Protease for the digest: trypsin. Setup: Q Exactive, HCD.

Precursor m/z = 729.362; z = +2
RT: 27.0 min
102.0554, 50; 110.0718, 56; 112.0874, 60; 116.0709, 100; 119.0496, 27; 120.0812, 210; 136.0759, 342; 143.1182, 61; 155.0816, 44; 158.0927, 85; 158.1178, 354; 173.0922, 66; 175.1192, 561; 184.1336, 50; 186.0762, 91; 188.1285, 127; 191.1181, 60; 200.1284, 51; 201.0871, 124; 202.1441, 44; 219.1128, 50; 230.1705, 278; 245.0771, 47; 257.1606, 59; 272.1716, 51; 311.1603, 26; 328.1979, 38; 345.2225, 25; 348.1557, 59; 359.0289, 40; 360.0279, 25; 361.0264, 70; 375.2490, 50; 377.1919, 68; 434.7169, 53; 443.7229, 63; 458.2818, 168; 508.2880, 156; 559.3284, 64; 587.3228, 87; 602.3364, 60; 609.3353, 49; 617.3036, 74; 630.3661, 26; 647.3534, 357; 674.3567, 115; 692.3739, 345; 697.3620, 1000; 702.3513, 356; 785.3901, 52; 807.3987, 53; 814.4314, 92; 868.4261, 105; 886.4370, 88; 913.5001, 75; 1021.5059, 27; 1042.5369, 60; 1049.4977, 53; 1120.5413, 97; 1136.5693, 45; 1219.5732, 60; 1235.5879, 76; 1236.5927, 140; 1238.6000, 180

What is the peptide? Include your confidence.
(+229.16)-K(+100.02)EDM(+15.99)TYAVR (prob. 90%)

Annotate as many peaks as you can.
102.0554: imm(E), 112.0874: imm(R-NH3), 136.0759: imm(Y), 158.0927: y1-NH3, 175.1192: y1, 230.1705: tag ion, 257.1606: y2-NH3, 328.1979: y3-NH3, 345.2225: y3, 458.2818: b1, 508.2880: y4, 559.3284: a2, 587.3228: b2, 609.3353: y5, 674.3567: a3, 692.3739: y6-CH4SO, 697.3620: precursor-CH4SO++, 702.3513: b3, 785.3901: b4-CH4SO, 807.3987: y7-CH4SO, 886.4370: b5-CH4SO, 1049.4977: b6-CH4SO, 1120.5413: b7-CH4SO

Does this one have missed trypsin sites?
No, none.

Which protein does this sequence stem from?
Serine/arginine-rich splicing factor 1 (Srsf1, Q6PDM2), residues 165 to 173.